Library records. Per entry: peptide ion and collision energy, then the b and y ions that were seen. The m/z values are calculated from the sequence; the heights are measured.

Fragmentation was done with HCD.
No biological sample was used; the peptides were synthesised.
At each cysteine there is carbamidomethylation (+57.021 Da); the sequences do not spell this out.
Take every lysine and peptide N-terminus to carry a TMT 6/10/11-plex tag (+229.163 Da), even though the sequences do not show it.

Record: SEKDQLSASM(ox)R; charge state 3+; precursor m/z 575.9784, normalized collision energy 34
175.119 15 y1
317.202 2 b1
402.255 5 b3^2+
409.186 1 y3
446.245 4 b2
459.768 100 b4^2+
480.223 1 y4
523.798 17 b5^2+
567.255 3 y5
580.340 19 b6^2+
623.856 13 b7^2+
640.845 3 y9^2+
659.374 13 b8^2+
702.890 16 b9^2+
705.366 1 y10^2+
776.408 7 b10^2+
808.398 11 y7

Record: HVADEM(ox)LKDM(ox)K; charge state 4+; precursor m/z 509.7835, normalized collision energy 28
184.118 2 b1^2+
233.652 16 b2^2+
262.159 2 y2^2+
269.171 25 b3^2+
319.673 8 y3^2+
326.684 48 b4^2+
332.537 1 y4^3+
367.229 37 b1
370.232 8 y5^3+
376.276 23 y1
391.206 53 b5^2+
419.243 12 y6^3+
462.258 7 y7^3+
464.723 85 b6^2+
466.298 40 b2
466.932 50 b8^3+
498.302 94 y4^2+
500.600 5 y8^3+
505.274 100 b9^3+
521.265 11 b7^2+
523.311 13 y2
524.279 4 y9^3+
537.335 18 b3
554.286 3 b10^3+
554.844 66 y5^2+
557.302 2 y10^3+
628.361 25 y6^2+
638.338 30 y3
652.362 20 b4
692.883 10 y7^2+
699.894 6 b8^2+
750.396 23 y8^2+
757.408 1 b9^2+
781.404 9 b5
785.915 5 y9^2+
928.440 4 b6

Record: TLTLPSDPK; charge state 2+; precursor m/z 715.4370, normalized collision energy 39
331.218 23 b1
376.276 9 y1
444.302 15 b2
473.328 100 y2
545.350 24 b3
658.434 10 b4
772.440 7 y5
885.524 1 y6
957.545 9 b7

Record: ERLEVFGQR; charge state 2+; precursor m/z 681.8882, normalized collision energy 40
175.119 100 y1
303.178 3 y2
359.213 15 b1
360.199 8 y3
379.224 20 b4^2+
502.292 4 b6^2+
502.785 15 y8^2+
507.267 8 y4
515.314 13 b2
530.803 9 b7^2+
594.832 15 b8^2+
606.336 23 y5
735.378 10 y6
757.441 21 b4
848.462 20 y7
856.509 6 b5
1004.564 5 y8
1060.599 12 b7

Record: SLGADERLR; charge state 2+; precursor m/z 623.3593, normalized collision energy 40
175.119 58 y1
287.177 2 y4^2+
288.203 21 y2
317.202 39 b1
430.286 16 b2
444.304 13 y3
465.262 3 y8^2+
479.761 21 b7^2+
487.308 19 b3
536.303 12 b8^2+
558.345 15 b4
573.347 38 y4
673.372 100 b5
802.414 19 b6
816.432 4 y7
929.516 2 y8
958.516 6 b7

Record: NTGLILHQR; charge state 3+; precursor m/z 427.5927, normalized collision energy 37
175.119 30 y1
220.622 16 y3^2+
277.164 4 y4^2+
303.178 17 y2
344.213 11 b1
440.236 48 y3
445.261 20 b2
502.282 100 b3
553.320 57 y4
615.366 78 b4
666.405 19 y5
728.450 17 b5
779.489 4 y6
836.510 2 y7
841.534 2 b6

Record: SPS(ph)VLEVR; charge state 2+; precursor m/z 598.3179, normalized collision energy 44
175.119 88 y1
274.187 100 y2
317.202 53 b1
403.230 7 y3
414.255 2 b2
516.314 6 y4
615.382 6 y5

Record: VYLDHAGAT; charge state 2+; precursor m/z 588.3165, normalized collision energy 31
120.066 3 y1
191.103 4 y2
319.161 3 y4
329.239 5 b1
429.240 100 b5^2+
456.220 5 y5
464.758 34 b6^2+
492.302 9 b2
493.269 77 b7^2+
528.787 28 b8^2+
571.247 2 y6
605.386 14 b3
720.413 86 b4
847.394 1 y8
857.472 17 b5
928.509 2 b6
985.530 1 b7

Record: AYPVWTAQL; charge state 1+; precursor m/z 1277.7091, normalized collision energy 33
260.160 2 y2
301.207 45 b1
331.198 2 y3
464.271 100 b2
561.323 18 b3
618.325 3 y5
660.392 61 b4
814.446 6 y7
846.471 26 b5
947.519 21 b6
977.509 3 y8
1018.556 12 b7
1146.615 8 b8

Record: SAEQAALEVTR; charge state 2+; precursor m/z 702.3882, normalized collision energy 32
175.119 72 y1
276.167 12 y2
317.202 39 b1
375.235 55 y3
388.239 26 b2
504.278 11 y4
517.282 52 b3
617.362 17 y5
645.341 40 b4
716.378 50 b5
759.436 32 y7
787.415 100 b6
887.495 42 y8
900.499 46 b7
1016.537 28 y9
1029.541 82 b8
1087.574 43 y10
1128.610 26 b9
1229.657 25 b10

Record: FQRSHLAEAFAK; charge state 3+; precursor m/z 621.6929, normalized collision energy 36
331.203 18 b3^2+
374.719 10 b4^2+
376.276 100 y1
377.239 15 b1
443.248 53 b5^2+
447.313 82 y2
499.790 38 b6^2+
505.297 8 b2
535.309 42 b7^2+
594.381 75 y3
599.830 95 b8^2+
635.349 43 b9^2+
665.418 75 y4
708.883 25 b10^2+
744.401 33 b11^2+
748.430 8 b4
794.461 52 y5
865.498 62 y6
885.489 17 b5
978.582 23 y7
1198.653 13 b8
1202.673 8 y9